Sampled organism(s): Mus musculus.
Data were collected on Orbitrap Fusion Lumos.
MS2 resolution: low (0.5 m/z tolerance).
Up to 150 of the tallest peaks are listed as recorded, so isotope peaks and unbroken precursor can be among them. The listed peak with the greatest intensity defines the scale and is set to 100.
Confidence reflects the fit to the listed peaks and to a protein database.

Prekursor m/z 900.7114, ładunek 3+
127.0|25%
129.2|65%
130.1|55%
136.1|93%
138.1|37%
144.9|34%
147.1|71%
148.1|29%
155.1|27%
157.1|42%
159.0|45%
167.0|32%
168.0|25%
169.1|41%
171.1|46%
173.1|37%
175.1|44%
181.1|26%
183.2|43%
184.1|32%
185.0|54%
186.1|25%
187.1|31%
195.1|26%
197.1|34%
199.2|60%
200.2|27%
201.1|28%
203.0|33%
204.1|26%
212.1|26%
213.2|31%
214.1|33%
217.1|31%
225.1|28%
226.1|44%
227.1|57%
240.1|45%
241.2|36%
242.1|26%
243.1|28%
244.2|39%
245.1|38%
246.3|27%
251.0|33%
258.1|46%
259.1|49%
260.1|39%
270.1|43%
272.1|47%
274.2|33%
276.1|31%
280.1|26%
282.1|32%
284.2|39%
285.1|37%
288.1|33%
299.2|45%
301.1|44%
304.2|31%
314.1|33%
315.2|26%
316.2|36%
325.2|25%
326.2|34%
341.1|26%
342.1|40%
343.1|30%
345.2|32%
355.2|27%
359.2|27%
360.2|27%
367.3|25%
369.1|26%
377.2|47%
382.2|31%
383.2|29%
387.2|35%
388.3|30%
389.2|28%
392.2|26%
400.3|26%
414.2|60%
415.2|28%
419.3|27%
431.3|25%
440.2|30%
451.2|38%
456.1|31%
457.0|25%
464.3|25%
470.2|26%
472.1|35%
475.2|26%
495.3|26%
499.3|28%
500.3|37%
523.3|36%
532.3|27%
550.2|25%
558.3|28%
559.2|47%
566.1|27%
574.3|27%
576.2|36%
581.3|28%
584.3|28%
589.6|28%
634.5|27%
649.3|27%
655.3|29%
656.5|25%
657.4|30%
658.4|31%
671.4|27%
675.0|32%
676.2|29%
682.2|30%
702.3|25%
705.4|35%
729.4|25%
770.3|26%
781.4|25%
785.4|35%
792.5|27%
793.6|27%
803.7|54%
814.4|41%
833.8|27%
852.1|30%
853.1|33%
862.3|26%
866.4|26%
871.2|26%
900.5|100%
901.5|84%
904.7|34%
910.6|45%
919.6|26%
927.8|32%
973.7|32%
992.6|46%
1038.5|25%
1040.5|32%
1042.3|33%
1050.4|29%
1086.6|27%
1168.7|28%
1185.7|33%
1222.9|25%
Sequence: GSGDTSNFDDYEEEEIRVS(+79.97)ITEK (confidence 95%)
Modifications: phosphorylation on S19
Formula: C109H167N28O50P
Mass error: +0.0 ppm
Explained intensity: 8%
Cleavages seen: 7 of 22
Organism: Mus musculus
Observed mass: 2699.112 Da
Peak annotations:
m/z 136.1: imm(Y)
m/z 147.1: y1
m/z 377.2: y3
m/z 910.6: y14^2+
m/z 144.9: b2
m/z 276.1: y2
m/z 657.4: y5
m/z 833.8: y20^3+
m/z 359.2: y3-H2O
m/z 127.0: b2-H2O